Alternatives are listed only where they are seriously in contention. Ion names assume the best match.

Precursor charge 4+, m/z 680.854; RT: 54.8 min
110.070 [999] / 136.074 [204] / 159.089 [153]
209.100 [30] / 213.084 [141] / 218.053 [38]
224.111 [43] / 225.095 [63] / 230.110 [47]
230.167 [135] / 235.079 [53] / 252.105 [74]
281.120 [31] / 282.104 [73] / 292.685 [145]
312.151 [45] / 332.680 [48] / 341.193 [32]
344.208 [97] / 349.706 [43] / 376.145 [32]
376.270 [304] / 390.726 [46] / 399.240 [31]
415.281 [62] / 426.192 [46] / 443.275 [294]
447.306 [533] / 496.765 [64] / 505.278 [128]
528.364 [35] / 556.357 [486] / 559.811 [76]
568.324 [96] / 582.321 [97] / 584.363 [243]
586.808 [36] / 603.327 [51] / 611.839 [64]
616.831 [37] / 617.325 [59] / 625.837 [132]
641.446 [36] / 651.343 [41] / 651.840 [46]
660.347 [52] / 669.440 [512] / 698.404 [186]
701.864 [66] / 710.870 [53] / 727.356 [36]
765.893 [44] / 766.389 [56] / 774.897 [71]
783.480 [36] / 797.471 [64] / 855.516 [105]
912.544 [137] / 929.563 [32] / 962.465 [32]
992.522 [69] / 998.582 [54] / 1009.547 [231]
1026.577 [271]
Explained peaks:
110.070 H immonium
136.074 Y immonium
159.089 W immonium
209.100 int(HA)
213.084 int(PD)
224.111 int(NH-CO)
225.095 int(HS)
230.110 int(TQ)
230.167 tag ion
252.105 int(NH)
292.685 y3(2+)
312.151 int(PDV)
341.193 y4-NH3(2+)
344.208 b1
349.706 y4(2+)
376.145 int(YPD)
376.270 y1
390.726 y5-NH3(2+)
399.240 y5(2+)
415.281 a2
426.192 int(PDVN)
443.275 b2
447.306 y2
496.765 y7-NH3(2+)
505.278 y7(2+)
528.364 a3
556.357 b3
582.321 b8(2+)
584.363 y3
586.808 y8(2+)
616.831 b9-H2O(2+)
617.325 b9-NH3(2+)
625.837 b9(2+)
641.446 a4
651.343 b10-H2O(2+)
651.840 b10-NH3(2+)
660.347 b10(2+)
669.440 b4
698.404 y4
701.864 b11-H2O(2+)
710.870 b11(2+)
727.356 y11-NH3(2+)
765.893 b12-H2O(2+)
766.389 b12-NH3(2+)
774.897 b12(2+)
797.471 y5
855.516 b5
912.544 b6
962.465 b15(2+)
992.522 y7-NH3
998.582 a7
1009.547 y7
1026.577 b7
Sequence: [TMT6plex]-NVIIWGNHSS[Dehydrated]TQYPDVNHAK[TMT6plex]
Estimated confidence: 0.50
Lower-ranked matches: [TMT6plex]-NVIIWGNHS[Dehydrated]STQYPDVNHAK[TMT6plex] - 0.30; [TMT6plex]-NVIIWGNHSST[Dehydrated]QYPDVNHAK[TMT6plex] - 0.05
Same sequence; the site is what is uncertain.
Source protein: Malate dehydrogenase, cytoplasmic (Mdh1, P14152)
Taxon: Mus musculus

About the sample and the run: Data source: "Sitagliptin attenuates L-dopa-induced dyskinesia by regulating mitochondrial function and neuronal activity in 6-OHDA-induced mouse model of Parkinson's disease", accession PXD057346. The biological source of the sample is Mus musculus. Protease: trypsin. Note that the data were acquired on Orbitrap Exploris 240 with HCD fragmentation.